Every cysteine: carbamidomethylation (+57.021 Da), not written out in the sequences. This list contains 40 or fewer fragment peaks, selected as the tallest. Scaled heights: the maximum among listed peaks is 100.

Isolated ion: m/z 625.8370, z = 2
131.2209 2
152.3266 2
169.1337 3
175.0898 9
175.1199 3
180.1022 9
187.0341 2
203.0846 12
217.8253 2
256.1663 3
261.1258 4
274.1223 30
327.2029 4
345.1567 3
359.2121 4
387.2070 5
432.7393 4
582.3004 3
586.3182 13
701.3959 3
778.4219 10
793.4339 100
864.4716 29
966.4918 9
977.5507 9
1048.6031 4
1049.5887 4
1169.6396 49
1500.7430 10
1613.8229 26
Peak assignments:
- 175.1199: y1
- 793.4339: y7
- 864.4716: y8
- 432.7393: y8^2
- 977.5507: y9
- 1048.6031: y10
- 203.0846: b2
- 274.1223: b3
- 387.2070: b4
- 175.0898: a2
- 359.2121: a4
- 256.1663: internal AAL
- 327.2029: internal AALA
Interpretation: MAALAPAHAELR (good)
Monoisotopic mass: 1249.6601 Da
Mass error: -0.5 ppm
Intensity explained: 59%
Bond coverage: 5 of 11
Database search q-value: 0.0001

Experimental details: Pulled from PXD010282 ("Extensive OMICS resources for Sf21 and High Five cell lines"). Organisms in this study: Spodoptera frugiperda and Trichoplusia ni. Sample conditions: strain: High Five; material: cells; extract: tryptic peptides, high pH reversed-phase prefractionated; method: MaxQuant Andromeda peak list, HCD FTMS. Protein digestion was performed with trypsin. The peak lists were processed by MaxQuant, which moves fragments of known charge to their 1+ m/z.